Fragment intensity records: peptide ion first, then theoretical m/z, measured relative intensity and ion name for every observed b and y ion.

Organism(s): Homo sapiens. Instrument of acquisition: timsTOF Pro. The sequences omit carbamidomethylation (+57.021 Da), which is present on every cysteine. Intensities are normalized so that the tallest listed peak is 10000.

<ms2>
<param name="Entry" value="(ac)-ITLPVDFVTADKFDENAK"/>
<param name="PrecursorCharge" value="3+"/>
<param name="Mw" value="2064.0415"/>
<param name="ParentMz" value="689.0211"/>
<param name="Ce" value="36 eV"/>
<mz_values>1695.822 1499.701 1237.606 1138.537 1037.490 966.453 955.481 924.457 904.957 851.426 848.415 828.450 799.888 750.354 723.331 692.841 681.382 619.307 576.262 569.772 461.235 426.217 370.234 362.169 332.193 257.150</mz_values>
<intensity_values>4028 1945 2500 4722 2986 4583 3125 2639 4236 5278 10000 2568 5557 3611 8125 4653 1805 695 3125 3818 5278 4653 3611 3403 4792 8125</intensity_values>
<annotation>"y15" "y13" "y11" "y10" "y9" "y8" "y17^2" "b16^2" "y16^2" "y7" "y15^2" "b7" "y14^2" "y13^2" "y6" "y12^2" "b6" "y11^2" "y5" "y10^2" "y4" "y7^2" "b3" "y6^2" "y3" "b2"</annotation>
</ms2>

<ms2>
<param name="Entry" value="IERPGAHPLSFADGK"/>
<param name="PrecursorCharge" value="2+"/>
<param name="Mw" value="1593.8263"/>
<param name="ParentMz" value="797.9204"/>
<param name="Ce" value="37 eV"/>
<mz_values>1391.707 1276.680 1205.643 1196.606 1058.574 1042.532 971.542 971.495 858.458 834.436 761.405 624.346 624.299 537.267 399.235 390.198 319.161 204.134</mz_values>
<intensity_values>1904 1143 2571 2905 3191 2428 476 1952 2620 6714 10000 2856 5620 4094 5142 2190 5381 2666</intensity_values>
<annotation>"b13" "b12" "b11" "y12" "b10" "y10" "b9" "y9" "b8" "y8" "b7" "b6" "y6" "y5" "b3" "y4" "y3" "y2"</annotation>
</ms2>

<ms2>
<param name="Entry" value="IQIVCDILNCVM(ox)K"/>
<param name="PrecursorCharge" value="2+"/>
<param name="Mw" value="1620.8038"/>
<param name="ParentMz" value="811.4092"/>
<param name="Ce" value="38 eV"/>
<mz_values>1380.668 1267.584 1168.516 1008.485 955.528 893.458 842.444 780.374 729.360 667.290 614.333 553.247 454.302 393.217 355.234 294.148 242.150</mz_values>
<intensity_values>6602 8447 6118 3496 3108 2233 1942 6699 2233 6309 3108 5244 3591 10000 9419 6406 8545</intensity_values>
<annotation>"y11" "y10" "y9" "y8" "b8" "y7" "b7" "y6" "b6" "y5" "b5" "y4" "b4" "y3" "b3" "y2" "b2"</annotation>
</ms2>

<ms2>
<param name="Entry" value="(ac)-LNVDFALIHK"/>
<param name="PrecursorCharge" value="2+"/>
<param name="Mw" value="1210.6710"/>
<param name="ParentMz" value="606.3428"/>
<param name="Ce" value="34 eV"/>
<mz_values>1056.584 942.541 843.472 815.430 728.445 702.346 631.309 581.377 510.340 484.240 397.256 369.213 284.172 270.145</mz_values>
<intensity_values>1809 4380 10000 2476 6431 1904 1904 3096 3523 1904 1285 6001 6904 4285</intensity_values>
<annotation>"y9" "y8" "y7" "b7" "y6" "b6" "b5" "y5" "y4" "b4" "y3" "b3" "y2" "b2"</annotation>
</ms2>

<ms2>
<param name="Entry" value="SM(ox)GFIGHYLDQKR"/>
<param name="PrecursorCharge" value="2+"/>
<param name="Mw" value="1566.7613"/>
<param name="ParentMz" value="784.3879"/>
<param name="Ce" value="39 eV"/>
<mz_values>1333.701 1137.503 1129.611 1016.527 959.506 909.392 822.447 746.329 659.383 546.299 439.165 431.272 292.096</mz_values>
<intensity_values>1250 3999 6123 5376 5625 3250 5376 2876 3000 9873 10000 7876 5625</intensity_values>
<annotation>"y11" "b10" "y9" "y8" "y7" "b8" "y6" "b7" "y5" "y4" "b4" "y3" "b3"</annotation>
</ms2>